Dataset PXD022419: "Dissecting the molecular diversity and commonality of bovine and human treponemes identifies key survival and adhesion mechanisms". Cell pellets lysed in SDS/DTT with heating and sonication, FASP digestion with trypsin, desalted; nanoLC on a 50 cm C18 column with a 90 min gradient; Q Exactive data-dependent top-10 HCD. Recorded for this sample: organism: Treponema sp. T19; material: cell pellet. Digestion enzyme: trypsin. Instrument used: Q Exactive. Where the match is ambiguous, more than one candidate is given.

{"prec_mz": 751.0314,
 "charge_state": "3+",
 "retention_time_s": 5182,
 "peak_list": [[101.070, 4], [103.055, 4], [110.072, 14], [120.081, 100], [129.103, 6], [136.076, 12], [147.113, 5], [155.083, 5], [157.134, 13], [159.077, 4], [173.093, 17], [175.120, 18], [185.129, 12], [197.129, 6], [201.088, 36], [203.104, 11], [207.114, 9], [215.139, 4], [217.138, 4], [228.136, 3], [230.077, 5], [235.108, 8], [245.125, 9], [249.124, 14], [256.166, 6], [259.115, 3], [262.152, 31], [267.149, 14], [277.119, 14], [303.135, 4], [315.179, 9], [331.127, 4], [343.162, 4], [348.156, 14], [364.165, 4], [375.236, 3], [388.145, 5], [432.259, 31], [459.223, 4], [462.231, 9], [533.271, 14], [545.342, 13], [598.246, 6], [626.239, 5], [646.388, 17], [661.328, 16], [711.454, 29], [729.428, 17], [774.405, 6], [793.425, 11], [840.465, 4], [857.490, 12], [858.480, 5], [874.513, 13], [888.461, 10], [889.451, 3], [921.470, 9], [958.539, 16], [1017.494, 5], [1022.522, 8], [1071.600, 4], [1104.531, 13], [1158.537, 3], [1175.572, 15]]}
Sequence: AEFFSFGTNDLTQM(ox)TLGISR - 50% / AEFFSFGTNDLTQM(ox)TIGISR - 50%
Precursor neutral mass: 2250.072 Da
Peak assignments (best match):
ion	m/z
Imm-Q	101.070
Imm-F	120.081
internal-GT	159.077
a2	173.093
y1	175.120
internal-LT-H2O	197.129
b2	201.088
internal-FS-CO	207.114
internal-LT	215.139
internal-ND	230.077
internal-FS	235.108
y2-NH3	245.125
internal-EF-CO	249.124
y2	262.152
internal-EF	277.119
internal-TND	331.127
internal-NDL	343.162
b3	348.156
y3	375.236
internal-GTND	388.145
y4	432.259
y5	545.342
y6	646.388
y7-CH4SO	729.428
y7	793.425
y8-CH4SO	857.490
y9-CH4SO	958.539
y18-NH3^2	1017.494
y9	1022.522